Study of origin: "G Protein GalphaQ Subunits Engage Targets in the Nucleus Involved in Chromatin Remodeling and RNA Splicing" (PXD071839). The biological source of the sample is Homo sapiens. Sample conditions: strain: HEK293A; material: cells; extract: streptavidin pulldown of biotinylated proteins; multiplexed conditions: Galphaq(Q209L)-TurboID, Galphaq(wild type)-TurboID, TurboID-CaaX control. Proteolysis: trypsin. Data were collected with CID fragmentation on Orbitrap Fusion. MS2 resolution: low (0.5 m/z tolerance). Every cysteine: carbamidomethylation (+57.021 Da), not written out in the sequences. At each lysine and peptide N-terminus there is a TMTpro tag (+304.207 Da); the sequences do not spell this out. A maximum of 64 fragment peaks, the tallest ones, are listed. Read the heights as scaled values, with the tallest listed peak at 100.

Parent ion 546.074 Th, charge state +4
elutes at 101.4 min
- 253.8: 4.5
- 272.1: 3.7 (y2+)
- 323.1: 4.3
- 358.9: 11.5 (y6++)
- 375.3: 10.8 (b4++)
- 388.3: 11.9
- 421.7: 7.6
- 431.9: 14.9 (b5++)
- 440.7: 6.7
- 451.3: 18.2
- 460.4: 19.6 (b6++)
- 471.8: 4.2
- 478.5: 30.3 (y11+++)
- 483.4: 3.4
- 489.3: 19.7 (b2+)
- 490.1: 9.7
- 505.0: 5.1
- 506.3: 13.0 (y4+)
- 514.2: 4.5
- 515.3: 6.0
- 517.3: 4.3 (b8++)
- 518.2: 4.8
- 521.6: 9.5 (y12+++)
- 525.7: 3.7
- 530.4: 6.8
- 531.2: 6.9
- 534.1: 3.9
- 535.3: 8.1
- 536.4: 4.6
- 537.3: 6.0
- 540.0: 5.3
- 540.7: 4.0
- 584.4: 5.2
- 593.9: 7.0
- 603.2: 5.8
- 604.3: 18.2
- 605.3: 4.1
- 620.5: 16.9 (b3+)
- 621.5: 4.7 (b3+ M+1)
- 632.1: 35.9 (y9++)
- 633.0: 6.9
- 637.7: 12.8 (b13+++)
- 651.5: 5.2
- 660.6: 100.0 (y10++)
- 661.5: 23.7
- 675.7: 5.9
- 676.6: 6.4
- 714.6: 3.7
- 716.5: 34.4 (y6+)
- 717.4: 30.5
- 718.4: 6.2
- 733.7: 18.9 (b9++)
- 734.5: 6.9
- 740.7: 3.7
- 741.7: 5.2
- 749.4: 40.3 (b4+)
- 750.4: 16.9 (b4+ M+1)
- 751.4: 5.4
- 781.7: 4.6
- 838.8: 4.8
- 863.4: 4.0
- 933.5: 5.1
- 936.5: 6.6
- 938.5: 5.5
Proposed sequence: ALMELGGGKPLPHPR
Confidence: confident
Lower-ranked matches: -
Modified residues: only the fixed ones; Molecular formula: C86[13C]14H167N23[15N]4O24S